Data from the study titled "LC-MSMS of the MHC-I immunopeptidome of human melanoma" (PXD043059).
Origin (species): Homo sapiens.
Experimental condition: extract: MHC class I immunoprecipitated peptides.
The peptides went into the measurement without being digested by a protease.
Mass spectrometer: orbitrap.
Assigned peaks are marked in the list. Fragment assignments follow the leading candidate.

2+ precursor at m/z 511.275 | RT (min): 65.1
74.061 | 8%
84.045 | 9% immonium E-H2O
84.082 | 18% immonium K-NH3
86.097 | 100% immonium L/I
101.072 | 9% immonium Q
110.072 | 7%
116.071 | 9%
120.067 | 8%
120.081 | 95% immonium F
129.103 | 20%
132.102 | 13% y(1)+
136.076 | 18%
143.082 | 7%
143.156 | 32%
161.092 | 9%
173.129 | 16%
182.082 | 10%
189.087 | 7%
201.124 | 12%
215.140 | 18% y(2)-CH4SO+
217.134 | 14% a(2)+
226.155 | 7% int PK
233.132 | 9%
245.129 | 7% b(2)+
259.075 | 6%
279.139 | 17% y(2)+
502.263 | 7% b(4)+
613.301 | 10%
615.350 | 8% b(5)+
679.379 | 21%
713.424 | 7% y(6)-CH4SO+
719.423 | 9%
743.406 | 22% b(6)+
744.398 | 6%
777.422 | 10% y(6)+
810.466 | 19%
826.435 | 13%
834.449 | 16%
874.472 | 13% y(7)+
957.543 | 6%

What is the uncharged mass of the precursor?
1020.535 Da, found by subtracting 1.00728 from the m/z and multiplying the difference by 2.

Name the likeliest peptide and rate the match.
- FPKEIQM[+15.9949]L	almost certain, 99%